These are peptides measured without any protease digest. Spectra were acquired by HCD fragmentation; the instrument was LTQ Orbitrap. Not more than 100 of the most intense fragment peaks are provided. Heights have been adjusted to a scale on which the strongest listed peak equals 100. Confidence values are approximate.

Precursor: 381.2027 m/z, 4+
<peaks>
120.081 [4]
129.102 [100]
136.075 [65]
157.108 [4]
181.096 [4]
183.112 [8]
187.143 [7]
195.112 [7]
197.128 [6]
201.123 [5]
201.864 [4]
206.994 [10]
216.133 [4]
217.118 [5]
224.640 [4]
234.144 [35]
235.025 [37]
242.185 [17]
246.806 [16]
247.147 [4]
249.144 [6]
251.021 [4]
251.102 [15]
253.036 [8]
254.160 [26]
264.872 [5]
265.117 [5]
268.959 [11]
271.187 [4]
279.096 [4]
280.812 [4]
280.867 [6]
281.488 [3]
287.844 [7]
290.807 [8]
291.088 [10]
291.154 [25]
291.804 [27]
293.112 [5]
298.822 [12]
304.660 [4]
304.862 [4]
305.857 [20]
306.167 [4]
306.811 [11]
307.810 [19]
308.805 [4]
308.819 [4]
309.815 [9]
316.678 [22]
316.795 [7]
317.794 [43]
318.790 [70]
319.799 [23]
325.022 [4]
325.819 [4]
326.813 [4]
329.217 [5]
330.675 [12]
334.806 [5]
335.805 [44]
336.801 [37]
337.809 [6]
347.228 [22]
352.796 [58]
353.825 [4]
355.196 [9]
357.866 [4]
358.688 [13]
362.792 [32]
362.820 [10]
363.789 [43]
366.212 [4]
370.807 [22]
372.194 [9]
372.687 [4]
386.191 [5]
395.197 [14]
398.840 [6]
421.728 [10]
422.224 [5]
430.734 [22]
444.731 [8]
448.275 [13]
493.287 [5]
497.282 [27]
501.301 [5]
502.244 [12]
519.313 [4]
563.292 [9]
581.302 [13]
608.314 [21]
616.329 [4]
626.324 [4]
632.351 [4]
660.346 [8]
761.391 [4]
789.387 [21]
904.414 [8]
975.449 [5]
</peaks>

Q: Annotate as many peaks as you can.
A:
y(2) +KS: 234.14
y(3) +L: 347.23
y(4) +T: 448.28
y(4)^2: 224.64
y(5) +A: 519.31
b(2) +RP: 254.16
b(4) +KD: 497.28
b(4)^2: 249.14
b(5) +Y: 660.35
b(5)^2: 330.68
b(6) +E: 789.39
b(6)^2: 395.20
b(7)^2 +V: 444.73
b(8)^2 +D: 502.24
y(2)-18: 216.13
y(2)-17: 217.12
y(3)-18: 329.22
y(5)-18: 501.30
y(6)-18: 616.33
b(6)-18^2: 386.19
a(5): 632.35
precursor^2: 761.39
Imm-Y: 136.08

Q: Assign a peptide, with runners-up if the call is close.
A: RPKDYEVDATLKS, probability 99%

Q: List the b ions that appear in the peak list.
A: b2, b4, b5, b6, b7 and b8.

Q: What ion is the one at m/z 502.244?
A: The annotation at m/z 502.244 is b(8)^2, which stands for the first 8 residues (RPKDYEVD), charge 2+.